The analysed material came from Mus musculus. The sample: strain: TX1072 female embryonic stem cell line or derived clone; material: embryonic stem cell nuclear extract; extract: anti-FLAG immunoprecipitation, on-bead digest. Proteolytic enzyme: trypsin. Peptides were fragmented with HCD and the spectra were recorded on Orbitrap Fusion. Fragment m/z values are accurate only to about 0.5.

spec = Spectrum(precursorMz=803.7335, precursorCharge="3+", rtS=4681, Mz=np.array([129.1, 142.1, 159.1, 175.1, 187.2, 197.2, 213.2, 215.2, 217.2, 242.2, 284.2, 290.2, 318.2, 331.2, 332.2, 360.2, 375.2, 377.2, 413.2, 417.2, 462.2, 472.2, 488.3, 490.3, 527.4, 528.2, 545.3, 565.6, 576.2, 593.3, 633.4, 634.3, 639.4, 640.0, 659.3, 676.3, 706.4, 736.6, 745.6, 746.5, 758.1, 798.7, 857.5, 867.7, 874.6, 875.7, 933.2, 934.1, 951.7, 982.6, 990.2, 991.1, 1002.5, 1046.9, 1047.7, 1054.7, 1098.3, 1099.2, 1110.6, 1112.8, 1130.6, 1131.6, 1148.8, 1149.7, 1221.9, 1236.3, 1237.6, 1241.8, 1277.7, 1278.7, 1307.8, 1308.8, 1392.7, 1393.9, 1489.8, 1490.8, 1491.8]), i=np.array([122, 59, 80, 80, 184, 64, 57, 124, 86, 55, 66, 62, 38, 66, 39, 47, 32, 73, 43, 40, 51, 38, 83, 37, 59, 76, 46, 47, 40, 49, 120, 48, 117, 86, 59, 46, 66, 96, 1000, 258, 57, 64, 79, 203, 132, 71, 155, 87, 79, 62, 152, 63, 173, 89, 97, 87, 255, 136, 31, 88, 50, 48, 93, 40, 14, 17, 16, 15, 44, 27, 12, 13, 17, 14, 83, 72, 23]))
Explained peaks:
y1 +R: 175.1
y3 +LE: 417.2
y5 +SE: 633.4
y7 +QI: 874.6
y8 +Q: 1002.5
y9 +K: 1130.6
y10 +F: 1277.7
y10(2+): 639.4
y11 +D: 1392.7
y12 +P: 1489.8
y12(2+): 745.6
y14(2+) +MI: 867.7
y15(2+) +M: 933.2
y16(2+) +N: 990.2
y17(2+) +E: 1054.7
y18(2+) +S: 1098.3
y19(2+) +T: 1148.8
b2 +LT: 215.2
b5 +SEN: 545.3
b6 +M: 676.3
y7-NH3: 857.5
y12-H2O(2+): 736.6
b2-H2O: 197.2
b3-H2O: 284.2
b4-H2O: 413.2
b6-NH3: 659.3
a2: 187.2
y5 isotope: 634.3
y7 isotope: 875.7
y10 isotope: 1278.7
y12 isotope: 1490.8
Possible peptides:
#1 LTSENMMIPDFKQQISELER (99%)
Modified residues: none
Monoisotopic mass: 2408.1716 Da
Mass error: +2.9 ppm
Intensity explained: 58%
Cleavages seen: 15 of 19
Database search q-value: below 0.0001
Taxon: Mus musculus
Observed mass: 2408.179 Da